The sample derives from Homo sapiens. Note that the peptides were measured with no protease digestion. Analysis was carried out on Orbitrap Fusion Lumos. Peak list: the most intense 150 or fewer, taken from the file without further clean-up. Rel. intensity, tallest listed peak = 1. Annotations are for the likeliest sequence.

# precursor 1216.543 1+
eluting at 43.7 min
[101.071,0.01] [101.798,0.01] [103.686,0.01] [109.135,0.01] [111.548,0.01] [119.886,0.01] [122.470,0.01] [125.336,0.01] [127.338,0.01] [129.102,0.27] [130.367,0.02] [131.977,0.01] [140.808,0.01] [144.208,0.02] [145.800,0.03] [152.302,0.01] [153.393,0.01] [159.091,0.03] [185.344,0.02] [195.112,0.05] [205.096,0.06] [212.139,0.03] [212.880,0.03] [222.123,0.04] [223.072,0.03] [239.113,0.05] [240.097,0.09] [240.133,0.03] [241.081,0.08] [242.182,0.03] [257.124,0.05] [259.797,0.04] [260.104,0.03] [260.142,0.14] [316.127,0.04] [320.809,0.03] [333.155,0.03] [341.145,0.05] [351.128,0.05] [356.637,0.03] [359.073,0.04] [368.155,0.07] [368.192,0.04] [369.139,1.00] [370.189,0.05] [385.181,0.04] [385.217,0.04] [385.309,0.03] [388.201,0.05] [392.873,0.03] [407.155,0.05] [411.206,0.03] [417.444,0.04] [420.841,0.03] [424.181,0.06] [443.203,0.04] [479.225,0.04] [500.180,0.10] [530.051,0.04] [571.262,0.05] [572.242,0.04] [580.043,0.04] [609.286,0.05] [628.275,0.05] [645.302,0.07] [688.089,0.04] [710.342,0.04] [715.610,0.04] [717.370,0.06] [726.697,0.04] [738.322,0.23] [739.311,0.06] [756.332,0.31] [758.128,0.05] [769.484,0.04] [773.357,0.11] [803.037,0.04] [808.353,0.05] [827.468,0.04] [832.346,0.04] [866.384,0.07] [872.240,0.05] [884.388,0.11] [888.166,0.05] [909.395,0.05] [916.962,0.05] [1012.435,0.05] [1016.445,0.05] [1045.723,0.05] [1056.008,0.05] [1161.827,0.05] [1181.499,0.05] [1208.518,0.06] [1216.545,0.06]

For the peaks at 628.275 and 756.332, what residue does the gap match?
The separation is 128.057, consistent with glutamine (Q) at residue mass 128.059.

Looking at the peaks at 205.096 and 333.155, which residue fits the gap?
Gap: 128.059 | Match: glutamine (Q) | Residue mass: 128.059

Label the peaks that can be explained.
Q immonium = 101.071, W immonium = 159.091, y(1) = 205.096, b(2) = 241.081, int QQ = 257.124, int QM = 260.104, int MK = 260.142, y(2) = 333.155, a(3) = 341.145, b(3) = 369.139, int QQQ = 385.181, int KQQ = 385.217, int QMK = 388.201, y(3)-H2O = 443.203, b(4) = 500.180, y(4)-H2O = 571.262, y(4)-NH3 = 572.242, b(5) = 628.275, y(5) = 717.370, b(6)-H2O = 738.322, b(6)-NH3 = 739.311, b(6) = 756.332, b(7)-H2O = 866.384, b(7) = 884.388, precursor = 1216.545

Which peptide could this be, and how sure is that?
(pyro)-QEQMKQQQW (confidence 0.99)

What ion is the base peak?
That's b(3) at m/z 369.139, in other words the first 3 residues (QEQ), charge 1+.

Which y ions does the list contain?
y1, y2 and y5.

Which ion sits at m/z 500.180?
The peak at m/z 500.180 belongs to b(4), i.e. the first 4 residues (QEQM), charge 1+.

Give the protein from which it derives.
Protein PRRC2C (PRRC2C, Q9Y520), residues 679 to 687.